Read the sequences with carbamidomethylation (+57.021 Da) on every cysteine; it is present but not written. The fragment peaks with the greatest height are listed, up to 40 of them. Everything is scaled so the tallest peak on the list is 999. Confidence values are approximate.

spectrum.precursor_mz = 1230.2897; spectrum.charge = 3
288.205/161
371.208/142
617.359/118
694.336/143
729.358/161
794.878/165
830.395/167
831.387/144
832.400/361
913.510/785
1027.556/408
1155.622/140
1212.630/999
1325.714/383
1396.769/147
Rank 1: IAWFGGAEPVTAEGAMALASAYQAIGQNPQATDLIR
How sure: 90%
PTMs: none | Share of listed intensity explained: 82% | Cleavages seen: 10 of 35 | Protein's organism: Caulobacter vibrioides | Peptide ends: one end was not made by the enzyme | Stretches of unproven order: I1-W3, F4-E8, P9-Q23, P29-A31, T32-L34, I35-R36
Marked peaks: 288.205 = y2 | 371.208 = b3 | 617.359 = y5 | 832.400 = b8 | 913.510 = y8 | 1027.556 = y9 | 1155.622 = y10 | 1212.630 = y11 | 1325.714 = y12 | 1396.769 = y13

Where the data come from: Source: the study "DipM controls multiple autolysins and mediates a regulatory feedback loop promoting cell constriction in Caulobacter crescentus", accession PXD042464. Derived from Caulobacter vibrioides. Sample conditions: strain: NA1000 derivative; material: cells; extract: anti-FLAG co-immunoprecipitation after formaldehyde crosslinking. The digestion used trypsin. Spectra from Q Exactive Plus, fragmentation method HCD.